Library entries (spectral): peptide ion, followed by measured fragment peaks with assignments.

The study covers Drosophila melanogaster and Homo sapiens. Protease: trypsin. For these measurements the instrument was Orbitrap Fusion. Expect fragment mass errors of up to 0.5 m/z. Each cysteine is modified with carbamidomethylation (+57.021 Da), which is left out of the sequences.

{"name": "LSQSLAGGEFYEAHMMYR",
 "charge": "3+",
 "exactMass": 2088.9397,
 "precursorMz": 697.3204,
 "mzs": [120.15, 129.18, 136.11, 147.16, 173.17, 175.16, 183.11, 187.14, 198.11, 199.16, 200.26, 201.15, 216.14, 244.15, 260.20, 283.17, 285.17, 303.11, 311.18, 312.15, 315.18, 317.26, 329.21, 338.17, 369.25, 381.23, 383.16, 398.21, 416.23, 430.34, 438.22, 469.23, 505.31, 523.26, 550.65, 551.33, 600.22, 601.22, 624.40, 625.20, 679.47, 688.91, 717.36, 737.25, 738.16, 745.84, 746.86, 772.40, 781.39, 782.32, 808.26, 809.27, 837.89, 838.86, 848.34, 872.45, 881.43, 936.58, 937.32, 938.30, 988.92, 1100.31, 1101.27, 1247.39],
 "intensities": [15, 18, 15, 12, 33, 20, 10, 10, 12, 10, 9, 27, 28, 17, 10, 9, 22, 10, 22, 11, 11, 24, 12, 15, 11, 21, 12, 23, 13, 12, 95, 37, 9, 16, 14, 19, 40, 10, 56, 26, 10, 18, 27, 48, 14, 97, 17, 10, 100, 18, 49, 14, 30, 9, 10, 16, 38, 13, 60, 19, 10, 48, 19, 15],
 "assignment": ["imm(F)", "", "imm(Y)", "", "a2", "y1", "b2-H2O", "", "", "", "", "b2", "", "", "", "", "", "", "b3-H2O", "", "", "", "b3", "y2", "y5^2+", "", "", "b4-H2O", "b4", "", "", "y3", "", "", "y8^2+", "", "y4 or b6", "", "y9^2+", "", "", "y10^2+", "y11^2+", "y5", "y5 isotope", "y12^2+ or b14^2+", "", "y13-H2O^2+", "y13^2+", "", "y6", "y6 isotope", "y14^2+", "", "", "y15-H2O^2+", "y15^2+", "", "y7", "y7 isotope", "y17^2+", "y8", "y8 isotope", "y9"]}
P(correct): 99%

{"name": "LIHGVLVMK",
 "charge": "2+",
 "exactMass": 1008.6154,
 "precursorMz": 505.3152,
 "mzs": [110.27, 120.15, 129.25, 130.19, 136.18, 147.20, 159.16, 175.20, 187.22, 195.14, 197.20, 199.25, 208.17, 215.22, 223.23, 225.17, 226.19, 227.21, 251.18, 258.18, 262.14, 270.20, 276.16, 278.20, 284.20, 294.25, 320.23, 324.22, 338.23, 346.26, 364.27, 369.22, 377.22, 389.29, 392.40, 397.28, 407.26, 448.96, 461.47, 478.36, 487.59, 488.30, 490.25, 495.96, 496.84, 520.32, 569.27, 619.33, 633.34, 636.29, 637.27, 638.25, 646.35, 647.33, 672.32, 673.25, 693.32, 732.39, 760.35, 783.39, 784.34, 785.31, 786.33, 873.34],
 "intensities": [19, 4, 22, 15, 4, 24, 4, 4, 6, 5, 4, 24, 5, 3, 10, 26, 5, 5, 11, 5, 4, 5, 4, 13, 7, 5, 3, 3, 12, 4, 10, 4, 4, 3, 100, 5, 9, 10, 4, 4, 4, 3, 4, 10, 5, 7, 5, 4, 8, 4, 9, 3, 23, 7, 14, 5, 3, 7, 8, 24, 10, 8, 3, 4],
 "assignment": ["imm(H)", "", "", "", "", "y1", "", "", "", "", "", "a2", "", "", "", "", "", "b2", "", "", "", "", "", "y2", "", "", "", "", "", "b3-H2O", "b3", "", "y3", "", "y7^2+", "", "", "y8^2+", "", "", "", "", "y4", "", "", "b5", "", "", "b6", "", "", "", "y6", "y6 isotope", "", "", "", "b7", "", "y7", "y7 isotope", "", "", ""]}
P(correct): 99%

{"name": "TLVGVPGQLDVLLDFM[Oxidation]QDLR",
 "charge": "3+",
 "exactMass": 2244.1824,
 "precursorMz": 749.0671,
 "mzs": [145.06, 173.01, 175.09, 187.13, 201.05, 215.08, 227.02, 229.01, 256.14, 269.14, 274.08, 283.14, 284.16, 288.16, 296.11, 314.07, 353.16, 368.11, 369.21, 371.14, 396.08, 442.21, 465.10, 470.22, 482.21, 511.08, 512.09, 531.19, 583.22, 601.24, 602.11, 610.17, 611.20, 614.20, 631.26, 666.50, 667.16, 678.18, 715.98, 716.85, 723.23, 738.23, 739.29, 740.23, 761.14, 772.97, 825.22, 868.19, 873.44, 876.29, 877.29, 888.48, 930.13, 940.26, 941.25, 966.38, 967.31, 989.32, 1053.31, 1054.33, 1079.35, 1098.39, 1102.32, 1166.41],
 "intensities": [26, 30, 27, 100, 20, 67, 19, 21, 37, 16, 22, 47, 17, 54, 19, 30, 24, 16, 31, 37, 21, 20, 29, 32, 20, 63, 19, 29, 17, 54, 19, 23, 16, 19, 24, 19, 17, 27, 21, 20, 25, 28, 19, 18, 17, 27, 26, 27, 29, 45, 20, 54, 37, 64, 29, 15, 22, 28, 41, 30, 19, 22, 16, 23],
 "assignment": ["", "", "y1", "a2", "", "b2", "", "", "", "", "", "", "", "y2", "b3-H2O", "b3", "b4-H2O", "", "", "b4", "", "a5", "", "b5", "", "", "", "y4", "", "", "", "", "", "", "", "", "", "y5", "", "", "", "", "", "", "", "", "y6", "", "", "", "", "y15^2+", "", "y7", "y7 isotope", "y17^2+", "", "", "y8", "y8 isotope", "", "", "", "y9"]}
P(correct): 99%